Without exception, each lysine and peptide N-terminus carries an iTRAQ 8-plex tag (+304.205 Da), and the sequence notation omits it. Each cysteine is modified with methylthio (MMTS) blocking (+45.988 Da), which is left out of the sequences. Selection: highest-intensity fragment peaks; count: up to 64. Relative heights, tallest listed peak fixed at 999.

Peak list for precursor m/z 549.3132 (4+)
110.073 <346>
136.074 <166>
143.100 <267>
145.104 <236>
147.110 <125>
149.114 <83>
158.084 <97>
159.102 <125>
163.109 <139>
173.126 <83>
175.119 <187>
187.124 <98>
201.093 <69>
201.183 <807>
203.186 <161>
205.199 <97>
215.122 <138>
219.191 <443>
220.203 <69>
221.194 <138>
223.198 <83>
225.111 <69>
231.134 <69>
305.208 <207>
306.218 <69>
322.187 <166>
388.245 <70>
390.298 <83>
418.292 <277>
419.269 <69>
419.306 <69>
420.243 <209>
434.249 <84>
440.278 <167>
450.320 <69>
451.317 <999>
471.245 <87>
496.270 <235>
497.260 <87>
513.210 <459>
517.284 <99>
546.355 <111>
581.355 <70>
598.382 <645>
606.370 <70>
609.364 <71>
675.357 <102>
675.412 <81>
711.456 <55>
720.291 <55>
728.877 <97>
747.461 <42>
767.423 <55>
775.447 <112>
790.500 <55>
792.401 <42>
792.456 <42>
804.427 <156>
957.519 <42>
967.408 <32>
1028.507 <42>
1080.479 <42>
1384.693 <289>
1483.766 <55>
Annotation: y1 at 451.32, y2 at 598.38, y3 at 711.46, b1 at 418.29, b2 at 546.36, b4 at 804.43, b5^2+ at 471.25, b6 at 1028.51, b9 at 1384.69, b10 at 1483.77, y2-NH3 at 581.36, a1 at 390.30, immonium H at 110.07
Proposed peptide: LQEEHSLQDVIFK
Assignment confidence: confident, 99%
Modified residues: only the fixed ones | Precursor error: -0.8 ppm | Intensity explained: 32% | Bond coverage: 9 of 12 | Protein: Endoplasmic reticulum-Golgi intermediate compartment protein 2 (ERGIC2, Q96RQ1) | Location: 134-146 | Organism: Homo sapiens | Stretches of unproven order: L7-D9

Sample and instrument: Origin (species): Homo sapiens. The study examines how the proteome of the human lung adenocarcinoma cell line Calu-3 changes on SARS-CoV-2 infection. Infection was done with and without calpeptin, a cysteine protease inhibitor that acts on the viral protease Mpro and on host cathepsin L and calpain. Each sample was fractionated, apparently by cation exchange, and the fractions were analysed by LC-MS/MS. Recorded for this sample: strain: Calu-3; material: cells. Digestion: trypsin. Measured on TripleTOF 5600.